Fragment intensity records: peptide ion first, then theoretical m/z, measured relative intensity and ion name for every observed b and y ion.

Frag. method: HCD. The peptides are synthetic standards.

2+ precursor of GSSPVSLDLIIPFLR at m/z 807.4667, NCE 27
* '175.119' '0.060' = y1
* '288.203' '0.010' = y2
* '329.146' '0.040' = b4
* '428.214' '0.060' = b5
* '435.271' '0.010' = y3
* '532.324' '1.000' = y4
* '628.330' '0.040' = b7
* '645.408' '0.510' = y5
* '691.924' '0.440' = y12++
* '735.440' '0.060' = y13++
* '743.357' '0.030' = b8
* '758.492' '0.420' = y6
* '856.441' '0.080' = b9
* '871.576' '0.350' = y7
* '969.525' '0.070' = b10
* '986.603' '0.770' = y8
* '1082.609' '0.040' = b11
* '1099.687' '0.330' = y9
* '1186.719' '0.750' = y10
* '1285.788' '0.120' = y11
* '1382.841' '0.110' = y12

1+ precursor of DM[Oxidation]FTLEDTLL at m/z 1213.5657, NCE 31
* '245.186' '0.027' = y2
* '263.070' '1.000' = b2
* '410.138' '0.473' = b3
* '511.186' '0.689' = b4
* '624.270' '0.230' = b5
* '753.312' '0.230' = b6
* '868.339' '0.054' = b7
* '969.387' '0.108' = b8

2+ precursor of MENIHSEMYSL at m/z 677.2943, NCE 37
* '110.071' '0.480' = Imm-H
* '132.102' '0.900' = y1
* '219.134' '1.000' = y2
* '261.090' '0.250' = b2
* '356.658' '0.050' = b6++
* '375.133' '0.500' = b3
* '382.197' '0.050' = y3
* '421.179' '0.060' = b7++
* '488.217' '0.140' = b4
* '625.276' '0.360' = b5
* '712.308' '0.430' = b6
* '841.351' '0.750' = b7
* '972.391' '0.380' = b8

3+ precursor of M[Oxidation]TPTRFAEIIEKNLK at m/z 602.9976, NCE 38
* '147.113' '1.000' = y1
* '249.090' '0.596' = b2
* '260.197' '0.427' = y2
* '372.734' '0.157' = y6++
* '374.240' '0.798' = y3
* '429.276' '0.112' = y7++
* '475.724' '0.034' = b8++
* '502.335' '0.573' = y4
* '602.850' '0.067' = y10++
* '631.377' '0.865' = y5
* '717.376' '0.079' = b12++
* '731.425' '0.112' = y12++
* '744.461' '0.629' = y6
* '779.951' '0.888' = y13++
* '821.397' '0.067' = b7
* '830.475' '0.101' = y14++
* '857.545' '0.202' = y7
* '950.440' '0.506' = b8
* '986.588' '0.067' = y8
* '1063.524' '0.146' = b9
* '1176.608' '0.045' = b10

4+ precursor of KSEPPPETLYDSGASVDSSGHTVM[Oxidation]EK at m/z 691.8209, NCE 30
* '147.113' '0.185' = y1
* '270.145' '0.037' = b5++
* '276.155' '0.074' = y2
* '318.671' '0.037' = b6++
* '345.177' '0.222' = b3
* '423.191' '0.185' = y3
* '433.716' '0.222' = b8++
* '442.230' '0.259' = b4
* '490.258' '0.222' = b9++
* '496.229' '0.037' = y9++
* '522.259' '0.185' = y4
* '539.282' '0.333' = b5
* '553.743' '0.148' = y10++
* '571.790' '0.185' = b10++
* '603.277' '0.185' = y11++
* '623.307' '0.074' = y5
* '636.335' '0.074' = b6
* '646.793' '0.593' = y12++
* '682.312' '0.259' = y13++
* '701.330' '0.074' = b13++
* '710.822' '0.481' = y14++
* '754.338' '1.000' = y15++
* '760.366' '0.148' = y6
* '765.378' '0.481' = b7
* '780.365' '0.148' = b15++
* '781.364' '0.074' = b23+++
* '811.852' '0.741' = y16++
* '817.387' '0.259' = y7
* '866.425' '0.741' = b8
* '893.383' '0.704' = y17++
* '904.419' '0.222' = y8
* '979.509' '0.667' = b9
* '991.451' '0.296' = y9
* '1000.449' '0.074' = y19++
* '1106.478' '0.519' = y10
* '1205.547' '0.148' = y11
* '1292.579' '0.185' = y12

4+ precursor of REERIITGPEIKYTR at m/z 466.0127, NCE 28
* '175.119' '0.040' = y1
* '276.167' '0.060' = y2
* '284.166' '0.130' = y4++
* '286.151' '0.080' = b2
* '340.708' '0.490' = y5++
* '415.194' '0.010' = b3
* '439.230' '0.530' = y3
* '453.756' '0.020' = y7++
* '478.270' '0.320' = b8++
* '482.267' '0.020' = y8++
* '482.952' '0.020' = y12+++
* '525.967' '0.060' = y13+++
* '526.796' '0.040' = b9++
* '529.295' '0.020' = b13+++
* '532.790' '0.040' = y9++
* '567.325' '0.210' = y4
* '568.981' '0.010' = y14+++
* '589.332' '0.010' = y10++
* '591.317' '1.000' = b10++
* '647.859' '0.190' = b11++
* '680.409' '0.030' = y5
* '711.907' '0.020' = b12++

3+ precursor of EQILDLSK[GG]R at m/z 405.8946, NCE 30
* '175.119' '0.180' = y1
* '252.648' '0.040' = y3++
* '258.108' '0.230' = b2
* '309.190' '0.060' = y4++
* '366.704' '0.020' = y5++
* '371.193' '0.090' = b3
* '417.257' '0.260' = y2
* '423.246' '0.070' = y6++
* '504.289' '1.000' = y3
* '617.373' '0.430' = y4
* '732.400' '0.720' = y5
* '845.484' '0.170' = y6

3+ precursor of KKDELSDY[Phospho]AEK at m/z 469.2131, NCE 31
* '129.102' '0.250' = b2++
* '147.113' '0.170' = y1
* '251.137' '0.010' = b4++
* '257.197' '0.040' = b2
* '276.155' '0.240' = y2
* '307.679' '0.080' = b5++
* '347.193' '0.200' = y3
* '351.195' '0.020' = b6++
* '353.128' '0.050' = y5++
* '372.224' '0.050' = b3
* '396.644' '0.280' = y6++
* '408.709' '0.040' = b7++
* '453.186' '0.030' = y7++
* '501.267' '0.140' = b4
* '530.223' '0.060' = b8++
* '565.742' '0.030' = b9++
* '590.222' '0.520' = y4
* '614.351' '0.110' = b5
* '630.263' '0.070' = b10++
* '639.268' '0.100' = y10++
* '701.383' '0.020' = b6
* '705.249' '0.720' = y5
* '792.281' '1.000' = y6
* '816.410' '0.030' = b7
* '905.365' '0.030' = y7
* '1059.439' '0.010' = b8
* '1130.477' '0.020' = b9